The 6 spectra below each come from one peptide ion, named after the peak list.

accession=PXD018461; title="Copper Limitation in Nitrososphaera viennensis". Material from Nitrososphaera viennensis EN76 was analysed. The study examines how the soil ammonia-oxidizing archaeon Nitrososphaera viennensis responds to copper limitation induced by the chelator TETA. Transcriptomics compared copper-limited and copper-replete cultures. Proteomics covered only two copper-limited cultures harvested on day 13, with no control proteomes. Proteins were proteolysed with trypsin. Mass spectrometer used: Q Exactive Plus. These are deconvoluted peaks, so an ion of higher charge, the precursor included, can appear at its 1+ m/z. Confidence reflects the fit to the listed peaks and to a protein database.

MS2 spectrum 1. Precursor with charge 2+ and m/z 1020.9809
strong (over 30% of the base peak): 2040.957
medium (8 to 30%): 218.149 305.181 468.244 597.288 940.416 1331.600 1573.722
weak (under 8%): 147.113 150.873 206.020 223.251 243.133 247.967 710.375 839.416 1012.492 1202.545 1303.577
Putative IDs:
  YGARFETDYVELEYSAK (very strong, 99%)
Formula: C93H133N21O31
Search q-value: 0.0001
Fragment matches: 147.113 y1; 218.149 y2; 305.181 y3; 468.244 y4; 597.288 y5; 710.375 y6; 839.416 y7; 940.416 b8; 1202.545 b10; 1331.600 b11; 1573.722 b13; 2040.957 precursor; 243.133 internal EL

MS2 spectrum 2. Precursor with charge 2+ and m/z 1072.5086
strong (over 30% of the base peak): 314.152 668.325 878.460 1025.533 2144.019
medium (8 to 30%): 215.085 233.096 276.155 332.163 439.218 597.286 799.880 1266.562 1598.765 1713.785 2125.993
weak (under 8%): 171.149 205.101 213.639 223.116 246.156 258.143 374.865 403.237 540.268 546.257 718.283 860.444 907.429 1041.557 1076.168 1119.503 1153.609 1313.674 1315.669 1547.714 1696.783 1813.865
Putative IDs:
  MTVVDGNNC[Carbamidomethyl]KFPIAGTYEK (very strong, 99%)
Formula: C93H146N24O30S2
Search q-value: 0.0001
Fragment matches: 276.155 y2; 439.218 y3; 540.268 y4; 597.286 y5; 668.325 y6; 878.460 y8; 1025.533 y9; 1598.765 y14; 799.880 y14++; 1713.785 y15; 233.096 b2; 332.163 b3; 546.257 b5; 1119.503 b10; 1266.562 b11; 1547.714 b14; 258.143 y2-H2O; 860.444 y8-H2O; 1696.783 y15-NH3; 215.085 b2-H2O; 314.152 b3-H2O; 205.101 a2; 2144.019 precursor

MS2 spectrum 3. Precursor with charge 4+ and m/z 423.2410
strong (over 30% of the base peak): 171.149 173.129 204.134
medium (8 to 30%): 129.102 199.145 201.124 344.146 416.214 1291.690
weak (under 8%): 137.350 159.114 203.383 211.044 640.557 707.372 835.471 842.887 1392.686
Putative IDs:
  VVSLDDLIKKYPDGK (strong, 90%)
Formula: C77H128N18O24
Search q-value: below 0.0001
Fragment matches: 204.134 y2; 416.214 y4; 707.372 y6; 835.471 y7; 1291.690 y11; 199.145 b2; 129.102 y1-H2O; 171.149 a2; 173.129 internal SL-CO; 201.124 internal SL; 344.146 internal LDD

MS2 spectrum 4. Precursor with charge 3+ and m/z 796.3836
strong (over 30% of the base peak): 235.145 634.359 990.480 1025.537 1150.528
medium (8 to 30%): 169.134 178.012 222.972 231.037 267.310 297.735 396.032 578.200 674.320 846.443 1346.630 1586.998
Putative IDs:
  YVKDYVLC[Carbamidomethyl]PVC[Carbamidomethyl]GSPDTRTEK (strong, 90%)
Formula: C103H163N27O34S2
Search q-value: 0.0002
Fragment matches: 634.359 y5; 846.443 y7; 990.480 y9; 1150.528 y10; 1346.630 y12; 235.145 a2

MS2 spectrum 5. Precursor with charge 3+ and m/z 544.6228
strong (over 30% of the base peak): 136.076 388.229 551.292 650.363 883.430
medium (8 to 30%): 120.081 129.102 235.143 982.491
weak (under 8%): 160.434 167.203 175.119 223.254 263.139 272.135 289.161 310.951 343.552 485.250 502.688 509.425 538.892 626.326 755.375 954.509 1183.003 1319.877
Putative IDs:
  FLDHIEAGVVYVNR (very strong, 99%)
Formula: C75H114N20O21
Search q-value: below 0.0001
Fragment matches: 175.119 y1; 289.161 y2; 388.229 y3; 551.292 y4; 650.363 y5; 626.326 b5; 755.375 b6; 883.430 b8; 982.491 b9; 272.135 y2-NH3; 954.509 a9; 235.143 internal VY-CO; 263.139 internal VY; 120.081 F immonium; 136.076 Y immonium

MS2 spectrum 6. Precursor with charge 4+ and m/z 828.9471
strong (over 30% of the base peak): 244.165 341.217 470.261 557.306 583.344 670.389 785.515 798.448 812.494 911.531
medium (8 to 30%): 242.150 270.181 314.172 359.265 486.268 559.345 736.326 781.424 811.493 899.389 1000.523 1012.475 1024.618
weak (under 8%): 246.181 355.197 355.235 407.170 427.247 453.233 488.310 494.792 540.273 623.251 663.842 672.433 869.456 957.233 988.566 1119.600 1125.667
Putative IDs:
  DGPHDTIYIGKKPLMAYVTSTLIQLANQPK (very strong, 99%)
Formula: C150H242N38O44S
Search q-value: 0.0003
Fragment matches: 244.165 y2; 486.268 y4; 557.306 y5; 670.389 y6; 798.448 y7; 911.531 y8; 1024.618 y9; 1125.667 y10; 407.170 b4; 623.251 b6; 736.326 b7; 899.389 b8; 1012.475 b9; 869.456 b16++; 1000.523 b18++; 355.197 y3-NH3; 540.273 y5-NH3; 781.424 y7-NH3; 242.150 internal IQ; 355.235 internal LIQ